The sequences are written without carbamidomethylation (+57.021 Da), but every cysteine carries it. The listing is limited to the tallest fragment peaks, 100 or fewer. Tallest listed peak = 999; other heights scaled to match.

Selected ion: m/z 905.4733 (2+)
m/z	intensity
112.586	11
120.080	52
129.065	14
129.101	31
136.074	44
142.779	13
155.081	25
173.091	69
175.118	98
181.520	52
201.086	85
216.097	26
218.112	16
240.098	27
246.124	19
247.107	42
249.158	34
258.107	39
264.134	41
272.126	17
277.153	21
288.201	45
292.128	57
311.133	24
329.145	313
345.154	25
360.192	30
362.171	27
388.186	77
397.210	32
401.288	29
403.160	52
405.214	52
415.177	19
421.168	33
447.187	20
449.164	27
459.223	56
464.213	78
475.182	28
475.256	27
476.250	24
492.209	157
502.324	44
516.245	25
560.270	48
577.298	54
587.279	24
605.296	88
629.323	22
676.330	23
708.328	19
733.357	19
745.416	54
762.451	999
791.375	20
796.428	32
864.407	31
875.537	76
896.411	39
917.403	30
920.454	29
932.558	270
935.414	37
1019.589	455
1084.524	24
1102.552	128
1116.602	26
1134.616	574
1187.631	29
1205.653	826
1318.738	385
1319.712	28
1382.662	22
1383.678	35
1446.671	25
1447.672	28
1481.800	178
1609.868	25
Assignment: AEQYLADSGIPYTIIR
Estimated confidence: 70%
Alternatives: AEQYLADSGLPYTIIR (30%)
Mass alone cannot separate the I and L versions.
Annotated peaks, assuming the first: {"imm(Y)": 136.074, "a(2)": 173.091, "y(1)": 175.118, "b(2)": 201.086, "internal EQ-H2O": 240.098, "internal YL-CO": 249.158, "internal EQ": 258.107, "internal QY-CO": 264.134, "internal YL": 277.153, "y(2)": 288.201, "internal QY": 292.128, "b(3)-H2O": 311.133, "b(3)": 329.145, "internal PYT": 362.171, "y(3)": 401.288, "internal QYL": 405.214, "a(4)": 464.213, "b(4)-NH3": 475.182, "internal IPYT": 475.256, "internal QYLA": 476.250, "b(4)": 492.209, "a(5)": 577.298, "b(5)-H2O": 587.279, "b(5)": 605.296, "b(6)": 676.330, "y(6)": 762.451, "y(14)-H2O 2+": 796.428, "y(7)": 875.537, "b(9)-H2O": 917.403, "y(8)": 932.558, "b(9)": 935.414, "y(9)": 1019.589, "y(10)-H2O": 1116.602, "y(10)": 1134.616, "y(11)-H2O": 1187.631, "y(11)": 1205.653, "y(12)": 1318.738, "y(13)": 1481.800, "y(14)": 1609.868}

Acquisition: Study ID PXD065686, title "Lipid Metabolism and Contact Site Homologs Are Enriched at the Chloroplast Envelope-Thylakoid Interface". The biological source of the sample is Lathyrus oleraceus. Sample conditions: material: chloroplast membrane fraction; extract: sucrose gradient membrane fraction, in-gel tryptic digest. Enzymatic digestion was performed using trypsin. MS used: Orbitrap Eclipse.